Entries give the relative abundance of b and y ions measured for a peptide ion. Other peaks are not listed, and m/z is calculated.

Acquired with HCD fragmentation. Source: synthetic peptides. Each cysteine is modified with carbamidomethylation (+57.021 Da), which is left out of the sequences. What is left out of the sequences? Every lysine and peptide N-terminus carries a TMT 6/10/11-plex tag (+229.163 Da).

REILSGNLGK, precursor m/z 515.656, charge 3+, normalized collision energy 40
<peaks>
193.639 7 "b1++"
258.161 26 "b2++"
273.694 1 "y3++"
314.703 10 "b3++"
371.245 7 "b4++"
376.276 20 "y1"
386.271 5 "b1"
414.761 9 "b5++"
433.297 100 "y2"
443.271 14 "b6++"
500.293 35 "b7++"
515.314 9 "b2"
546.381 22 "y3"
556.835 3 "b8++"
585.346 3 "b9++"
628.398 5 "b3"
660.424 5 "y4"
717.446 8 "y5"
741.482 4 "b4"
804.478 9 "y6"
828.514 2 "b5"
885.536 8 "b6"
917.562 2 "y7"
999.578 18 "b7"
1030.646 1 "y8"
1169.684 2 "b9"
</peaks>

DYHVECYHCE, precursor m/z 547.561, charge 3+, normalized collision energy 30
<peaks>
148.060 4 "y1"
308.091 47 "y2"
323.163 100 "b3++"
345.197 40 "b1"
372.698 25 "b4++"
437.219 27 "b5++"
445.150 17 "y3"
498.681 3 "y7++"
508.260 47 "b2"
517.234 30 "b6++"
567.211 6 "y8++"
598.766 8 "b7++"
608.213 8 "y4"
645.319 58 "b3"
648.742 19 "y9++"
667.295 27 "b8++"
744.388 4 "b4"
768.244 22 "y5"
873.430 4 "b5"
897.287 37 "y6"
996.355 20 "y7"
1033.461 4 "b6"
1196.524 8 "b7"
</peaks>

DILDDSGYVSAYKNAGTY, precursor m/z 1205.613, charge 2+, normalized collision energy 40
<peaks>
345.197 100 "b1"
458.281 41 "b2"
571.365 19 "b3"
686.392 41 "b4"
801.419 41 "b5"
882.488 12 "y6"
888.451 10 "b6"
943.501 4 "b13++"
945.473 18 "b7"
1000.522 6 "b14++"
1036.041 2 "b15++"
1045.552 7 "y7"
1064.552 2 "b16++"
1108.536 15 "b8"
1116.589 4 "y8"
1203.621 6 "y9"
1207.604 8 "b9"
1294.636 6 "b10"
1302.689 3 "y10"
1365.674 3 "b11"
1609.806 2 "y13"
</peaks>

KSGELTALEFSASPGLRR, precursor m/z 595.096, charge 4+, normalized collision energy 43
<peaks>
175.119 62 "y1"
294.218 6 "b1++"
299.693 22 "y5++"
331.220 2 "y2"
337.734 4 "b2++"
343.209 8 "y6++"
366.244 7 "b3++"
378.727 4 "y7++"
422.243 6 "y8++"
430.766 57 "b4++"
487.308 36 "b5++"
495.778 11 "y9++"
501.326 5 "y4"
537.832 76 "b6++"
573.350 100 "b7++"
587.428 4 "b1"
598.378 16 "y5"
629.892 31 "b8++"
652.359 3 "y12++"
685.410 6 "y6"
694.414 24 "b9++"
735.088 1 "b17+++"
756.448 4 "y7"
759.425 1 "y14++"
767.948 2 "b10++"
843.480 5 "y8"
860.524 3 "b4"
990.548 4 "y9"
1074.656 2 "b6"
1119.591 1 "y10"
1145.693 3 "b7"
</peaks>

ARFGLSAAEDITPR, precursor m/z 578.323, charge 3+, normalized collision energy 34
<peaks>
175.119 8 "y1"
229.158 5 "b2++"
272.172 10 "y2"
331.203 2 "b4++"
373.219 5 "y3"
387.745 2 "b5++"
431.261 6 "b6++"
466.779 6 "b7++"
486.303 42 "y4"
502.298 9 "b8++"
566.819 15 "b9++"
601.330 12 "y5"
624.333 100 "b10++"
680.875 10 "b11++"
730.373 6 "y6"
731.399 10 "b12++"
779.925 1 "b13++"
801.410 6 "y7"
872.447 3 "y8"
959.479 3 "y9"
</peaks>

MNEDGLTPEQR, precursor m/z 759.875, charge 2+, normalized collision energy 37
<peaks>
175.119 41 "y1"
303.178 72 "y2"
361.211 26 "b1"
432.220 1 "y3"
475.254 15 "b2"
529.273 27 "y4"
604.296 15 "b3"
630.321 8 "y5"
719.323 67 "b4"
743.405 3 "y6"
776.345 35 "b5"
800.426 100 "y7"
889.429 37 "b6"
915.453 13 "y8"
990.476 33 "b7"
1044.496 6 "y9"
1158.539 16 "y10"
1216.572 12 "b9"
</peaks>

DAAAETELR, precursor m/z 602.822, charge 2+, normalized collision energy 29
<peaks>
175.119 26 "y1"
288.203 100 "y2"
345.197 19 "b1"
416.234 9 "b2"
487.271 10 "b3"
518.293 27 "y4"
558.308 9 "b4"
647.336 2 "y5"
687.351 35 "b5"
718.373 5 "y6"
788.399 12 "b6"
789.410 11 "y7"
860.447 18 "y8"
917.441 87 "b7"
1030.525 16 "b8"
</peaks>

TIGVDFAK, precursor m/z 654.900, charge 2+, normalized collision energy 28
<peaks>
331.218 50 "b1"
444.302 50 "b2"
594.381 100 "y3"
715.419 100 "b5"
865.498 50 "y6"
</peaks>

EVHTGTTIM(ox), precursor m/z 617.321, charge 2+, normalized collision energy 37
<peaks>
166.053 76 "y1"
279.137 33 "y2"
348.698 49 "b4++"
359.213 38 "b1"
377.208 47 "b5++"
380.185 4 "y3"
427.732 35 "b6++"
458.281 82 "b2"
478.256 25 "b7++"
534.798 4 "b8++"
595.340 100 "b3"
696.388 27 "b4"
753.409 27 "b5"
854.457 22 "b6"
955.505 11 "b7"
1068.589 2 "b8"
</peaks>

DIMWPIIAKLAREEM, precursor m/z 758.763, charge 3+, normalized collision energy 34
<peaks>
345.197 55 "b1"
458.281 40 "b2"
564.245 10 "y4"
588.834 13 "y8++"
589.322 98 "b3"
635.282 13 "y5"
645.376 13 "y9++"
748.366 19 "y6"
750.445 79 "y11++"
763.962 30 "b9++"
775.401 100 "b4"
820.504 30 "b10++"
843.484 34 "y12++"
856.023 18 "b11++"
909.004 24 "y13++"
965.546 31 "y14++"
985.538 31 "b6"
1105.624 7 "y7"
1176.661 28 "y8"
1289.745 22 "y9"
1499.882 33 "y11"
</peaks>

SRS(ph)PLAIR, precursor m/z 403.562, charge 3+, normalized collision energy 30
<peaks>
175.119 15 "y1"
237.155 19 "b2++"
285.192 5 "y5++"
288.203 4 "y2"
317.202 1 "b1"
320.654 100 "b3++"
359.240 15 "y3"
425.723 3 "b5++"
461.241 9 "b6++"
472.324 6 "y4"
517.784 3 "b7++"
569.377 82 "y5"
</peaks>

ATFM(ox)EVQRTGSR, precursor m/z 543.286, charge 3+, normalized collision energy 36
<peaks>
175.119 28 "y1"
262.151 2 "y2"
288.664 3 "y5++"
301.207 13 "b1"
319.172 12 "y3"
352.694 4 "y6++"
402.228 55 "y7++"
420.220 24 "y4"
466.749 8 "y8++"
549.323 46 "b3"
604.818 2 "b8++"
613.801 2 "y10++"
664.325 3 "y11++"
683.853 3 "b10++"
696.359 19 "b4"
704.380 100 "y6"
727.369 8 "b11++"
803.448 2 "y7"
825.401 19 "b5"
924.470 3 "b6"
</peaks>